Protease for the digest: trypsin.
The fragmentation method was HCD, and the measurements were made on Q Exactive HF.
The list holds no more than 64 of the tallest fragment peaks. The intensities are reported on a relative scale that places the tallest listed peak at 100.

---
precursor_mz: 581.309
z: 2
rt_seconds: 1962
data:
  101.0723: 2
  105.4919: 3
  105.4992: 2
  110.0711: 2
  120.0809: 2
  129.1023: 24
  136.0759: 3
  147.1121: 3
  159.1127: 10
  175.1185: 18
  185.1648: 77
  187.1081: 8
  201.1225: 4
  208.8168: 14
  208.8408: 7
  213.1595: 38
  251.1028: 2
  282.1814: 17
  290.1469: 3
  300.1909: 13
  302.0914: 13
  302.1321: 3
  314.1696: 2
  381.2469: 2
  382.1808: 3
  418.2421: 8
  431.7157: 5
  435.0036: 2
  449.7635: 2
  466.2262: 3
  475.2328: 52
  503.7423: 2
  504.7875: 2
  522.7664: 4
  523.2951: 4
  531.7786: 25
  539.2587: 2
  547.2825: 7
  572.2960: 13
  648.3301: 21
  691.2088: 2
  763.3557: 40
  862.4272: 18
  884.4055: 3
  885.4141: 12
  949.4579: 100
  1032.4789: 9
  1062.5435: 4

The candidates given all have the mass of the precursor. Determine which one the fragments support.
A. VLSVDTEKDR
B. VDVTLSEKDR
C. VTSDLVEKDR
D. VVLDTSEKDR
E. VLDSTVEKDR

Select A (VLSVDTEKDR).

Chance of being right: 99%
Fragment annotation: SV-CO internal = 159.1127 | y1 = 175.1185 | a2 = 185.1648 | SV internal = 187.1081 | LS internal = 201.1225 | b2 = 213.1595 | b3-H2O = 282.1814 | y2 = 290.1469 | b3 = 300.1909 | SVD internal = 302.1321 | b4-H2O = 381.2469 | y6 2+ = 382.1808 | y3 = 418.2421 | y7 2+ = 431.7157 | y8-H2O 2+ = 466.2262 | y8 2+ = 475.2328 | y9-H2O 2+ = 522.7664 | y9 2+ = 531.7786 | y4 = 547.2825 | p-H2O 2+ = 572.2960 | y5 = 648.3301 | y6 = 763.3557 | y7 = 862.4272 | y8 = 949.4579 | y9 = 1062.5435